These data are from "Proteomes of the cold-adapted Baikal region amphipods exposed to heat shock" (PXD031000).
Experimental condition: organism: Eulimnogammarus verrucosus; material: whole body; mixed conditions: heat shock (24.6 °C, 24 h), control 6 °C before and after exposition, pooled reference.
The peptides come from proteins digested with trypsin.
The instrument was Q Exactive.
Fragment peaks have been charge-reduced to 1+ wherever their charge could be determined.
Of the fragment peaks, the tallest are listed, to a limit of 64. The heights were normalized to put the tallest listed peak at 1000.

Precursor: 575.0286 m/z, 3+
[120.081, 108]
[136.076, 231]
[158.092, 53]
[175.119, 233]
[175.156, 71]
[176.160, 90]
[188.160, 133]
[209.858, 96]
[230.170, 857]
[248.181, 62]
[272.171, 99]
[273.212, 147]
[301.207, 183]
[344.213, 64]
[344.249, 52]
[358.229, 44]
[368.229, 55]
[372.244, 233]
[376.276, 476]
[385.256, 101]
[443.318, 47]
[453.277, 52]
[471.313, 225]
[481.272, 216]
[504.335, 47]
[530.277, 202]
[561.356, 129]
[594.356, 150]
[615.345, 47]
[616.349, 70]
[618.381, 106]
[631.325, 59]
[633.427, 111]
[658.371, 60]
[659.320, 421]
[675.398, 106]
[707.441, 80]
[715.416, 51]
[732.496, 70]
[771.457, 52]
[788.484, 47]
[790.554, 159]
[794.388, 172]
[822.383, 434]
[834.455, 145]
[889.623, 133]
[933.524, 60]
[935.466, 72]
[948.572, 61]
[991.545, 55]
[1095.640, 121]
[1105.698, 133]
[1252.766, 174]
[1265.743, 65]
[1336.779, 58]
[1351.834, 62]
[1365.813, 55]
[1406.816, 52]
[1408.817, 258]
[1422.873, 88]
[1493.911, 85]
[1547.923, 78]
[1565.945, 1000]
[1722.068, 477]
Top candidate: (tmt)-AAVFSEVGK(tmt)K(tmt), 99%
Molecular formula: C71[13C]12H138N15[15N]3O20
Calculated mass: 1722.0648 Da
Precursor mass error: -0.5 ppm
Explained intensity: 35%
Backbone bonds with an ion: 7 of 9
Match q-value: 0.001
Neutral mass: 1722.064 Da
Matched peaks:
120.081 imm(F)
230.170 intact tag
273.212 a1
301.207 b1
344.249 a2
372.244 b2
376.276 y1
443.318 a3
471.313 b3
618.381 b4
790.554 y3
834.455 b6
889.623 y4
933.524 b7
1105.698 y6
1252.766 y7
1351.834 y8
1422.873 y9